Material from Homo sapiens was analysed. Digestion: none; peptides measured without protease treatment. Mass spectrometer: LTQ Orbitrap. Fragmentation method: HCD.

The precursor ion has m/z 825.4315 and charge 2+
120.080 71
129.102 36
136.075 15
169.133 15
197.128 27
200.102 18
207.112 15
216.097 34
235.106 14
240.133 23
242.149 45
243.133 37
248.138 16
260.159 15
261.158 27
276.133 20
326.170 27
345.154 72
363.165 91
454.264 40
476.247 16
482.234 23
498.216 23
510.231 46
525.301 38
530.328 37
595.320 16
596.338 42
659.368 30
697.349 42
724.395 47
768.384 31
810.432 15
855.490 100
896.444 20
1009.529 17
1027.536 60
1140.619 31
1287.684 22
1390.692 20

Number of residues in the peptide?
Residue count: 15.

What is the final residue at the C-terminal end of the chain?
L/I (leucine or isoleucine).

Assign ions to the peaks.
120.080 immonium F, 169.133 PV-CO internal, 197.128 PV internal, 200.102 AQ internal, 207.112 a(2)+, 216.097 SQ internal, 235.106 b(2)+, 242.149 y(2)-H2O+, 243.133 y(2)-NH3+, 248.138 QF-CO internal, 260.159 y(2)+, 261.158 FL internal, 276.133 QF internal, 326.170 PVE internal, 345.154 b(3)-H2O+, 363.165 b(3)+, 454.264 PVEK internal, 476.247 SQFL internal, 482.234 a(4)+, 510.231 b(4)+, 525.301 PVEKA internal, 530.328 y(5)+, 596.338 PVEKAA internal, 659.368 y(6)+, 855.490 y(8)+, 1009.529 y(10)-H2O+, 1027.536 y(10)+, 1140.619 y(11)+, 1287.684 y(12)+, 1390.692 b(13)+

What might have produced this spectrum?
FSQFLGDPVEKAAQL, probability 0.99

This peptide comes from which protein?
EF-hand calcium-binding domain-containing protein 14 (EFCAB14, O75071), residues 411 to 425.

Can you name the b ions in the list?
b2, b3, b4 and b13.